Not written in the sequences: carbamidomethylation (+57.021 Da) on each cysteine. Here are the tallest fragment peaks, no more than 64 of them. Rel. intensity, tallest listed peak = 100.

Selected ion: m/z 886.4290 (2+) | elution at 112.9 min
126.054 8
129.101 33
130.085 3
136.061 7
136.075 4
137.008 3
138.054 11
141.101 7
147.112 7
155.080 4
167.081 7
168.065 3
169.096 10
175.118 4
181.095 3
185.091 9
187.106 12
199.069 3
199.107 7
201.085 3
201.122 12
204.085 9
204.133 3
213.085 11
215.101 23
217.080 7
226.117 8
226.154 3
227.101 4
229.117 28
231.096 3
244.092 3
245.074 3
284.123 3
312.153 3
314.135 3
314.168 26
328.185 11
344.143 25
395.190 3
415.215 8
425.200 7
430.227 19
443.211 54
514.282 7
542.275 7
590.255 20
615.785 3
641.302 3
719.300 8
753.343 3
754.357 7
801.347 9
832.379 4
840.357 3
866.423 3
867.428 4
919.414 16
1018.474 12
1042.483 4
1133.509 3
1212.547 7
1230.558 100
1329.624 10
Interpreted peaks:
147.11 y1 +K
204.13 y2 +G
430.23 y4 +PE
590.26 y5 +C
719.30 y6 +E
832.38 y7 +L
919.41 y8 +S
1018.47 y9 +V
1133.51 y10 +D
1230.56 y11 +P
615.79 y11^2
1329.62 y12 +V
215.10 b2 +VD
314.17 b3 +V
443.21 b4 +E
542.28 b5 +V
754.36 b7 +PD
129.10 y1-18
130.09 y1-17
1212.55 y11-18
425.20 b4-18
187.11 a2
415.22 a4
514.28 a5
185.09 internal-PD-28
199.11 internal-PE-28
201.12 internal-SL
213.09 internal-PD
227.10 internal-PE
229.12 internal-VE
284.12 internal-PEG
312.15 internal-VPD
328.19 internal-VEV
344.14 internal-DVE
Suggested sequence: VDVEVPDVSLECPEGK
Probability: 99%
Other candidates: n/a
Modified residues: only the fixed ones | Elemental formula: C75H122N18O29S | Theoretical neutral mass: 1770.8346 Da | Matched intensity: 77% | Backbone bonds with an ion: 13 of 15 | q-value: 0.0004 | Observed mass: 1770.843 Da

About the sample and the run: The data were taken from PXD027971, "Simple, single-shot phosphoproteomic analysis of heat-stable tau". Organisms in this study: Macaca mulatta and Rattus norvegicus. The study develops an antibody-free, single-shot LC-MS/MS method to profile phosphorylation across the whole heat-stable tau protein, first in young versus aged rat frontal cortex and then in rhesus macaque prefrontal cortex. Macaques of different ages, young (<18 years) and aged (>18 years), including an aged animal with known low tau phosphorylation, were analysed. Each sample was run as total lysate and after TiO2 phosphopeptide enrichment, using either DTT or TCEP reduction. Conditions of this sample: material: dorsolateral prefrontal cortex; time: 19.5 years of age; age group: aged, low tau phosphorylation; extract: heat-stable fraction, TiO2 phosphopeptide enrichment. Enzyme: trypsin. Instrument = Q Exactive.